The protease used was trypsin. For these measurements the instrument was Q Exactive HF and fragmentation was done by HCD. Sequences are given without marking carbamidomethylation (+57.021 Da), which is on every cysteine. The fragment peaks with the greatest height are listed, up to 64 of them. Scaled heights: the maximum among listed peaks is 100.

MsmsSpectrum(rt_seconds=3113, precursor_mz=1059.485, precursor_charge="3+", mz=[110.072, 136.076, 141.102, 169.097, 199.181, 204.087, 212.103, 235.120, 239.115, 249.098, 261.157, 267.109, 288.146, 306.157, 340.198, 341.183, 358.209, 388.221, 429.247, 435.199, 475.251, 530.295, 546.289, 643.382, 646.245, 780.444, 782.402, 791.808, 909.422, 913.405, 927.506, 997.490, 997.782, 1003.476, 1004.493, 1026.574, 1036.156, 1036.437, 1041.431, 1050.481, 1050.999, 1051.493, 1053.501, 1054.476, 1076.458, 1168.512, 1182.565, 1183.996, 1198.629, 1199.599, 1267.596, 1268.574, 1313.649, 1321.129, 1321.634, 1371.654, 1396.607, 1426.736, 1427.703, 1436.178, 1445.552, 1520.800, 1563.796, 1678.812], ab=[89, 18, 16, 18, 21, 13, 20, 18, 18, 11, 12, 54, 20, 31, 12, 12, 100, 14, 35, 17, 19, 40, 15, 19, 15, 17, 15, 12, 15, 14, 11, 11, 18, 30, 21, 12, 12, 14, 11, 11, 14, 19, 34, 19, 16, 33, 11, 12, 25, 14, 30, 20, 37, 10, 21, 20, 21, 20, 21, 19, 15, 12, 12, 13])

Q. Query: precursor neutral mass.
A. 3175.433 Da, the result of (m/z minus 1.00728) times 3.

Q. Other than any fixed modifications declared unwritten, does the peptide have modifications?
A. No, none.

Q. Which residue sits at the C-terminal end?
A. Lysine (K).

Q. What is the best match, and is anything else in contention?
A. APHETYDVYCYVDHLDGDVFHITAPNK
Certainty: high

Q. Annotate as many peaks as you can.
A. 358.209 [y(3)], 110.072 [immonium H], 267.109 [internal HE], 530.295 [y(5)], 1313.649 [y(12)], 429.247 [y(4)], 1053.501 [parent-H2O+++], 306.157 [b(3)], 1198.629 [y(11)], 1321.634 [y(22)++ iso1], 1371.654 [y(23)++], 1426.736 [y(13)], 212.103 [internal PN], 288.146 [b(3)-H2O], 1051.493 [y(18)++ iso1], 643.382 [y(6)], 1436.178 [y(24)++], 136.076 [immonium Y], 235.120 [internal PH], 239.115 [internal HE-CO], 169.097 [b(2)], 780.444 [y(7)], 435.199 [b(4)], 141.102 [a(2)], 1076.458 [b(9)], 782.402 [y(14)++], 1050.999 [y(18)++], 913.405 [b(8)], 1678.812 [y(15)], 261.157 [y(2)], 1563.796 [y(14)], 1026.574 [y(9)], 341.183 [y(3)-NH3], 340.198 [y(3)-H2O], 249.098 [internal HE-H2O], 927.506 [y(8)], 1321.129 [y(22)++]

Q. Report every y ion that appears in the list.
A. y2, y3, y4, y5, y6, y7, y8, y9, y11, y12, y13, y14, y15, y18, y22, y23 and y24.

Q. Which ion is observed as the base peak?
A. m/z 358.209: y(3), the last 3 residues (PNK), charge 1+.